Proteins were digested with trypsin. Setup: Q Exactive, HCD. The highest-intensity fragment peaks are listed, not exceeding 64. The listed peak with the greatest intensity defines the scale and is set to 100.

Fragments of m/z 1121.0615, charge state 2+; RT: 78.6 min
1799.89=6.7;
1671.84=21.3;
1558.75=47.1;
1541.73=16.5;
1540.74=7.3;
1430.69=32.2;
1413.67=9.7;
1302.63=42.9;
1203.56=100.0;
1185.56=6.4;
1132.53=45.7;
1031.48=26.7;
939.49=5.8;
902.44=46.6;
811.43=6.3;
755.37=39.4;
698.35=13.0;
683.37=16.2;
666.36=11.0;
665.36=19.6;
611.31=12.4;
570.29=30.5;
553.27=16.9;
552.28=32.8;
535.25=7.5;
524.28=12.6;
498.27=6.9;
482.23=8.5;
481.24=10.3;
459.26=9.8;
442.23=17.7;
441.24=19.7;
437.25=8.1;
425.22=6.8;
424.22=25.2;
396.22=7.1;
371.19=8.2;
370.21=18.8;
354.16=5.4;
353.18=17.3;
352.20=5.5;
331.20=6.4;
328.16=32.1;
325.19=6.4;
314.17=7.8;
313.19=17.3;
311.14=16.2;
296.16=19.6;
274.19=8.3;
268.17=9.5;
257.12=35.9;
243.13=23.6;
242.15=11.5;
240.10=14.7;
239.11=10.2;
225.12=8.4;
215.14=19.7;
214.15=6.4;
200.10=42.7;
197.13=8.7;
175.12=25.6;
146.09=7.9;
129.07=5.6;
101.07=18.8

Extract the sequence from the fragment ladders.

For precursor m/z 1121.0615 and charge 2+: neutral mass 2240.108 Da.

y ladder (C-terminus first), start = water + proton (19.018):
y1 175.12: +156.10 = R
y2 274.19: +99.07 = V
y3 437.25: +163.06 = Y
y4 524.28: +87.03 = S
y5 611.31: +87.03 = S
y6 698.35: +87.04 = S
y7 755.37: +57.02 = G
y8 902.44: +147.07 = F
y9 1031.48: +129.04 = E
y10 1132.53: +101.05 = T
y11 1203.56: +71.03 = A
y12 1302.63: +99.07 = V
y13 1430.69: +128.06 = Q
y14 1558.75: +128.06 = Q
y15 1671.84: +113.09 = L/I
y16 1799.89: +128.05 = Q
Gap from the last y ion to MH+: 441.23 = a gap, not read here

b series, reading in from the N-terminus, initial value a proton (1.007):
b2 243.13: +242.12 = possibly E + L/I, or K + N
b3 314.17: +71.04 = A
b4 442.23: +128.06 = Q
b5 570.29: +128.06 = Q
b6 683.37: +113.08 = L/I
b7 811.43: +128.06 = Q
b8 939.49: +128.06 = Q

That gives [gap 242.12]AQQLQQVATEFGSSSYVR; these steps do not settle the rest. Each L may be isoleucine.

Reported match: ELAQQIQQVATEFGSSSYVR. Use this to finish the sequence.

242.12 Da is EL, whose residues add up to 242.127.
Its calculated mass is 2240.107 Da, and the precursor gives 2240.108.

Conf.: 99%
Fragment assignments:
ion	m/z
imm. Q	101.07
y1	175.12
int AQ	200.10
int QI-28	214.15
a2	215.14
b2-18	225.12
int QI	242.15
b2	243.13
int QQ	257.12
y2	274.19
b3-18	296.16
int LAQ	313.19
b3	314.17
int AQQ	328.16
int QQI	370.21
b4-18	424.22
y3	437.25
int LAQQ	441.24
b4	442.23
int QQIQ	498.27
y4	524.28
b5-18	552.28
b5	570.29
y5	611.31
b6-18	665.36
b6	683.37
y6	698.35
y7	755.37
b7	811.43
y8	902.44
b8	939.49
y9	1031.48
y10	1132.53
y11-18	1185.56
y11	1203.56
y12	1302.63
y13-17	1413.67
y13	1430.69
y14-18	1540.74
y14-17	1541.73
y14	1558.75
y15	1671.84
y16	1799.89